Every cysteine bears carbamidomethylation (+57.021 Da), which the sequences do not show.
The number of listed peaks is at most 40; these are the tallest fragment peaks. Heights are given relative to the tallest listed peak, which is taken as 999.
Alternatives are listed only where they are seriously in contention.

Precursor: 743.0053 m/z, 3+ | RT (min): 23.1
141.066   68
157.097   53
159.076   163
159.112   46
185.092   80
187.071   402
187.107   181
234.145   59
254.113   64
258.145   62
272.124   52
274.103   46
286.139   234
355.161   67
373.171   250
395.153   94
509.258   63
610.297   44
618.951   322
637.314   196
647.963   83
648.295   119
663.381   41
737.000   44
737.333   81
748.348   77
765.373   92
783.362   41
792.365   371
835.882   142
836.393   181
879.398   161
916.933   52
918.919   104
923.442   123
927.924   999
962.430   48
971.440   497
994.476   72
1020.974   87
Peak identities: -
Peptide: unassigned
Neutral mass: 2225.994 Da

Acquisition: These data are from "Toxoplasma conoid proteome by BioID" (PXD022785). Material from Toxoplasma gondii RH was analysed. Conditions of this sample: strain: RH Δku80 TATi; material: tachyzoites; treatment: biotin; dose: 150 µM; time: 24 h; medium: ED1 medium in human foreskin fibroblasts; extract: streptavidin pulldown. The proteins had been digested by trypsin. Instrument for these spectra: Q Exactive.